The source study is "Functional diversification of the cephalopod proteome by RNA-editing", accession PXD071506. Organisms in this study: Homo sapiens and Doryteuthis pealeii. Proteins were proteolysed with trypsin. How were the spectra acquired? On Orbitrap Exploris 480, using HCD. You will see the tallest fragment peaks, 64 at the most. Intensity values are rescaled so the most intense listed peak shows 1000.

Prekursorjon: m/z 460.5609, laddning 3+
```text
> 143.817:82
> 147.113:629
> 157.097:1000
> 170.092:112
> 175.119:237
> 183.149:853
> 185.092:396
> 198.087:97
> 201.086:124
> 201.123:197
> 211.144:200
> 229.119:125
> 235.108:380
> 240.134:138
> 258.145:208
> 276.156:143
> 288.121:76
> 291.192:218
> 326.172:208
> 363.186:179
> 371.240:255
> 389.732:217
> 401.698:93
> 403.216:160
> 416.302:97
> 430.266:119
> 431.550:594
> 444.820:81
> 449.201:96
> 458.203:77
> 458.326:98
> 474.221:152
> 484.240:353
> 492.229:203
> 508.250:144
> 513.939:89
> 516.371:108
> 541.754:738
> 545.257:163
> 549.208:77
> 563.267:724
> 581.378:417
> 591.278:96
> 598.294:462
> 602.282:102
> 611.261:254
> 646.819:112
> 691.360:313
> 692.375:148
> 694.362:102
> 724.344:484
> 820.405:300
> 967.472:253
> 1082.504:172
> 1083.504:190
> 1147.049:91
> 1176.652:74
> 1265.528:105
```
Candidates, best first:
- SPIDFEKAESEK, 0.99
Elemental formula: C60H94N14O23 | Theoretical neutral mass: 1378.6616 Da | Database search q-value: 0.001 | Protein match: Neurofilament protein (NF220, Q25388) | Residues: 897-908 | Neutral mass: 1378.661 Da
Fragment annotation:
147.113,y1
157.097,a2
183.149,internal PI-CO
185.092,b2
201.086,internal AE
201.123,internal ID-CO
211.144,internal PI
229.119,internal ID
258.145,y2-H2O
276.156,y2
288.121,internal AES
326.172,internal PID
363.186,y3
401.698,y7-H2O^2
431.550,y11^3
474.221,y4-H2O
484.240,y8^2
492.229,y4
541.754,y9^2
545.257,y5-H2O
563.267,y5
598.294,y10^2
602.282,internal PIDFE
646.819,y11^2
691.360,y6
820.405,y7
967.472,y8
1082.504,y9
1083.504,y9 M+1